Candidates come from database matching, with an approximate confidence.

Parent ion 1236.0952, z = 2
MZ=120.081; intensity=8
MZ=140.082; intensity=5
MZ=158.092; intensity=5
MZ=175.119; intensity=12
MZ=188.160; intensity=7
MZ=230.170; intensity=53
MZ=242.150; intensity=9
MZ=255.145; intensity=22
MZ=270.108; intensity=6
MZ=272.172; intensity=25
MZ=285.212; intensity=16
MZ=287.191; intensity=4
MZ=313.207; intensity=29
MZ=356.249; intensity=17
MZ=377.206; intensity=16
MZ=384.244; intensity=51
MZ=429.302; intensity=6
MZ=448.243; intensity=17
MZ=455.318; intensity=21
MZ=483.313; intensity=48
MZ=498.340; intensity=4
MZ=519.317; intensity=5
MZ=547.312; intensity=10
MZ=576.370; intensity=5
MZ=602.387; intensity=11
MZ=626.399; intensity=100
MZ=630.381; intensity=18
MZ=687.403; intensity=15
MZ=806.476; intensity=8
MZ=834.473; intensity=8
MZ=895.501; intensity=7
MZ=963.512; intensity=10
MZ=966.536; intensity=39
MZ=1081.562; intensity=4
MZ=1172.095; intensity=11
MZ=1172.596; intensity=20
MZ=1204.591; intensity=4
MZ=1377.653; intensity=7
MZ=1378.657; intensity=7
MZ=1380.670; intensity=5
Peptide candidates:
  [TMT6plex]-M[Oxidation]AVFGFEM[Oxidation]SEDAGPDGALLPR 99%
Modifications: a TMT 6/10/11-plex tag on the N-terminus, oxidation on M1 and oxidation on M8
Chemical formula: C105[13C]4H168N25[15N]O35S2
Matched intensity: 74%
Neutral mass: 2470.176 Da
Matched peaks: Imm-F at 120.08; y1-NH3 at 158.09; y1 at 175.12; cleaved tag at 230.17; internal-GAL at 242.15; y2-NH3 at 255.15; internal-GPD at 270.11; y2 at 272.17; b1 at 377.21; b2-CH4SO at 384.24; b2 at 448.24; b3-CH4SO at 483.31; y4 at 498.34; a3 at 519.32; b3 at 547.31; y6 at 626.40; b4-CH4SO at 630.38; b5-CH4SO at 687.40; b6-CH4SO at 834.47; y9 at 895.50; b7-CH4SO at 963.51; y10 at 966.54; y11 at 1081.56; y14-CH4SO at 1380.67

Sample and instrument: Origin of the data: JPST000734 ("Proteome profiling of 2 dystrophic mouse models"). The sample analysed here came from Mus musculus. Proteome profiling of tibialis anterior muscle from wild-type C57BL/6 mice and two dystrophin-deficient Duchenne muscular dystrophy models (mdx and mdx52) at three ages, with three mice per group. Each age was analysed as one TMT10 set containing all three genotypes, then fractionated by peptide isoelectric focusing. Conditions of this sample: strain: C57BL/6 background; material: tibialis anterior muscle; health: mixed: healthy and Duchenne muscular dystrophy models; multiplexed genotypes: wild type, mdx, mdx52 (3 mice each); fraction: IEF fraction 09. Protease: trypsin. Fragment spectra were generated by HCD and measured on Q Exactive.